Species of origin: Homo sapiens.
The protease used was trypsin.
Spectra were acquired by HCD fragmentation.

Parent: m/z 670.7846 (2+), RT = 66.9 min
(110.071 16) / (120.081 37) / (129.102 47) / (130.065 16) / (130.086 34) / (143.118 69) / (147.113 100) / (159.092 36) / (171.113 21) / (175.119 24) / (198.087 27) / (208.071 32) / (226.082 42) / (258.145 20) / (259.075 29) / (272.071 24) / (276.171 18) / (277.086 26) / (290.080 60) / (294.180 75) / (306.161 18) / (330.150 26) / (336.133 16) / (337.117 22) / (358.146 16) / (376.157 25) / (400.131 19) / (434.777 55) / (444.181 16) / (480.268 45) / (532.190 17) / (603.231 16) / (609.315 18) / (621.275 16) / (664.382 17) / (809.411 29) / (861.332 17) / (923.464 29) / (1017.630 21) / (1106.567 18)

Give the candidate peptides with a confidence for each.
[+43.0058]-N[+0.9840]MQNAEEWFK
Posterior probability: 0.90
Other contenders: [+43.0058]-NMQN[+0.9840]AEEWFK (0.05)
The peaks do not settle the modification site.

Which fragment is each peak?
imm(F)	120.081
y1-H2O	129.102
y1-NH3	130.086
y1	147.113
imm(W)	159.092
b2-H2O	272.071
y2-H2O	276.171
b2	290.080
y2	294.180
b3-H2O	400.131
y3	480.268
b4	532.190
b5	603.231
y4	609.315

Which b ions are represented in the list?
b2, b4 and b5.

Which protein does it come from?
Neurofilament light polypeptide (NEFL, P07196), residues 272 to 281.